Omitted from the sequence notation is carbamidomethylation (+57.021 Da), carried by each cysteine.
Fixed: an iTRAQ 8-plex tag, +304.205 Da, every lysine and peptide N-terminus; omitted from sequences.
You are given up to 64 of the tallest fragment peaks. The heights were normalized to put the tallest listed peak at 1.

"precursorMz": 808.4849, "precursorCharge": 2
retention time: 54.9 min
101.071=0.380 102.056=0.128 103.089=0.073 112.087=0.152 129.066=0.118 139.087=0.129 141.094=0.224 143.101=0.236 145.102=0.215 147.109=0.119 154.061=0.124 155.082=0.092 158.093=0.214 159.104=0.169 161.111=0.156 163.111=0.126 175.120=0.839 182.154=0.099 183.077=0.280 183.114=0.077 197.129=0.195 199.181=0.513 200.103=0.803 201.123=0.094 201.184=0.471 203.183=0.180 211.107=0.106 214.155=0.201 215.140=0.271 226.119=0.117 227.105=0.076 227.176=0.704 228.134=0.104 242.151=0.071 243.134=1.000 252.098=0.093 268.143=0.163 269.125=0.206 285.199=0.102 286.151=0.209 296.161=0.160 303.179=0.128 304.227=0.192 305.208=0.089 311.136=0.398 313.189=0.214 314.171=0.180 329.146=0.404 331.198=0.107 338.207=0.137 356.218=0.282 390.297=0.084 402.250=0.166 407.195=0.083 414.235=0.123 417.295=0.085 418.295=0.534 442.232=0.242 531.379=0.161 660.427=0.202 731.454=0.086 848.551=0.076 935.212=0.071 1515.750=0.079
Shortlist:
- LLEAQILEVQR (firm)
PTMs: only the fixed ones
Mass error: -3.7 ppm
Matched intensity: 38%
Bond coverage: 7 of 10
Protein match: GRIP and coiled-coil domain-containing protein 2 (Gcc2, D3ZZL9)
Residues: 1075-1085
Order taken from the database: Q5-E8
Matched peaks: 101.07 (immonium Q), 102.06 (immonium E), 112.09 (immonium R-NH3), 158.09 (y1-NH3+), 175.12 (y1+), 286.15 (y2-NH3+), 303.18 (y2+), 305.21 (whole tag), 311.14 (internal-EAQ-H2O), 313.19 (internal-AQI), 314.17 (y5-NH3++), 329.15 (internal-EAQ), 338.21 (internal-ILE-H2O), 356.22 (internal-ILE), 390.30 (a1+), 402.25 (y3+), 418.30 (b1+), 442.23 (internal-LEAQ), 531.38 (b2+), 660.43 (b3+), 731.45 (b4+)

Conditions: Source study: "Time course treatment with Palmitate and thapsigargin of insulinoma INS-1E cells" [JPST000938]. The sample was prepared from Rattus rattus. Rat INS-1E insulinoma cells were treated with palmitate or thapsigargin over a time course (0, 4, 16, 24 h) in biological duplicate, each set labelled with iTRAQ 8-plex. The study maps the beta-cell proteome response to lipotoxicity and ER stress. Recorded for this sample: material: INS-1E insulinoma cells; strain: INS-1E. Proteins were digested with trypsin. Instrument and fragmentation method: LTQ Orbitrap Velos, HCD.